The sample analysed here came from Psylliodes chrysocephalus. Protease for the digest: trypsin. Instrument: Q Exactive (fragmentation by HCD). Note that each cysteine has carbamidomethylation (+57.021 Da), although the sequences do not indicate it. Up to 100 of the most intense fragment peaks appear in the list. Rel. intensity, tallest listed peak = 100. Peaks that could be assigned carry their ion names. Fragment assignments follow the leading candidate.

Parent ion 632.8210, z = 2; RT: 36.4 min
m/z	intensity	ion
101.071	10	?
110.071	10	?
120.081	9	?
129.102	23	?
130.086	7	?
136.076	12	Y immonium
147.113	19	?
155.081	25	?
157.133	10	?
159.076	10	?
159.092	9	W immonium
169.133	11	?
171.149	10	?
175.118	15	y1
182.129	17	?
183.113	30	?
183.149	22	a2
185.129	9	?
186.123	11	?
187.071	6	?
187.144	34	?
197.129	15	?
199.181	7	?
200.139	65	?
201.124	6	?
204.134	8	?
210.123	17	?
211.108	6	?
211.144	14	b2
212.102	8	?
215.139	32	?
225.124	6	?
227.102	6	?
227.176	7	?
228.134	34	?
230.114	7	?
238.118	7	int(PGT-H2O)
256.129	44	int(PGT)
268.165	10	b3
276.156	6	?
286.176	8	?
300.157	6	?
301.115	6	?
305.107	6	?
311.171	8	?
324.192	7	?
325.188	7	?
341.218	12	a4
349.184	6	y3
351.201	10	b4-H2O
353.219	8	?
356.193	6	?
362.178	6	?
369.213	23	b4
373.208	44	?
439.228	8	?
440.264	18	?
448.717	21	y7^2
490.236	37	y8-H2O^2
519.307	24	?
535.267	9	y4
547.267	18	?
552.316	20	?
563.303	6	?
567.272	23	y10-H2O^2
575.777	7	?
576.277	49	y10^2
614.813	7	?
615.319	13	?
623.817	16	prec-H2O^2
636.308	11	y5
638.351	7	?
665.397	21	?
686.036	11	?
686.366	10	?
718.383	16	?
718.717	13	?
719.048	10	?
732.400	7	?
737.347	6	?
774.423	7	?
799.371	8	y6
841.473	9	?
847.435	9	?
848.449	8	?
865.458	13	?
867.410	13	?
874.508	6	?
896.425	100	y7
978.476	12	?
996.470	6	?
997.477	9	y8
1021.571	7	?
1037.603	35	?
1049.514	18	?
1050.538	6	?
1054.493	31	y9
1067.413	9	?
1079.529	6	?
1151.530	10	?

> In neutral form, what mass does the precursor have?
1263.627 Da. Working: subtract the proton mass 1.00728 from the m/z, then multiply by 2.

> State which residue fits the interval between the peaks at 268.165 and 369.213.
The gap equals 101.048 and corresponds to threonine (T), which has a residue mass of 101.048.

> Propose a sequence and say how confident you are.
1. LPGTPYTWSSR (confidence 0.99)